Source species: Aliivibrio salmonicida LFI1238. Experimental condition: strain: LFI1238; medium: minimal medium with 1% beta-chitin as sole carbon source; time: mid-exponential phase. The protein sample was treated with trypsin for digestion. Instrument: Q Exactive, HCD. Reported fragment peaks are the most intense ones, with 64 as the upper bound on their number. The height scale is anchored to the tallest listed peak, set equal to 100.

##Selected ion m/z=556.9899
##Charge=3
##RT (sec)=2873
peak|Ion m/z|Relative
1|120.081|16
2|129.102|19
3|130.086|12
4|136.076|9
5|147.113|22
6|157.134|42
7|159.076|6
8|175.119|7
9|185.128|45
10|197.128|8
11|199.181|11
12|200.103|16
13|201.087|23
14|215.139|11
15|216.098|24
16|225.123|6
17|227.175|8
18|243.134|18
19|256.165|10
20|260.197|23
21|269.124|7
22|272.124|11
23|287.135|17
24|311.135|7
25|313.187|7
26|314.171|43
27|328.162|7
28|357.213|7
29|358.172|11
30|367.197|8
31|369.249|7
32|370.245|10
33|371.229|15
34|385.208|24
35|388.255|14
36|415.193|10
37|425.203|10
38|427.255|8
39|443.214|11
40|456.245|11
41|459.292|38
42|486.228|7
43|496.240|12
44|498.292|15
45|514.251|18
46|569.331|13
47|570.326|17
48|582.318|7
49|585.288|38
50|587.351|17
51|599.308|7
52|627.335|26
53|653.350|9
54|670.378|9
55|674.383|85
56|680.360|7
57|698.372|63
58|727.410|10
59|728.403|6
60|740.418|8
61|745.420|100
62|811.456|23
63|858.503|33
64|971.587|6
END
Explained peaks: 147.11 = y1 +K; 260.20 = y2 +L; 388.26 = y3 +Q; 459.29 = y4 +A; 587.35 = y5 +Q; 674.38 = y6 +S; 745.42 = y7 +A; 858.50 = y8 +L; 971.59 = y9 +L; 185.13 = b2 +IA; 314.17 = b3 +E; 427.26 = b4 +L; 627.34 = b6 +EA; 698.37 = b7 +A; 811.46 = b8 +L; 129.10 = y1-H2O; 130.09 = y1-NH3; 370.25 = y3-H2O; 371.23 = y3-NH3; 570.33 = y5-NH3; 727.41 = y7-H2O; 680.36 = b7-H2O; 157.13 = a2; 670.38 = a7; 159.08 = internal-AS; 199.18 = internal-LL-CO; 200.10 = internal-QA; 201.09 = internal-AE; 215.14 = internal-EL-CO; 216.10 = internal-SQ; 225.12 = internal-EL-H2O; 227.18 = internal-LL; 243.13 = internal-EL; 256.17 = internal-AAL; 269.12 = internal-ASQ-H2O; 272.12 = internal-EAA; 287.14 = internal-ASQ; 313.19 = internal-AQL; 328.16 = internal-QAQ; 358.17 = internal-ASQA; 369.25 = internal-AALL; 385.21 = internal-LEAA; 415.19 = internal-SQAQ; 443.21 = internal-AELE
Call: IAELEAALLASQAQLK
Confidence: 0.99
PTMs: none; Theoretical neutral mass: 1667.9458 Da; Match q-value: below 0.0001; Protein: Protein GrpE (grpE, B6EKA3); Position in protein: 41-56; Species: Aliivibrio salmonicida; Neutral mass: 1667.948 Da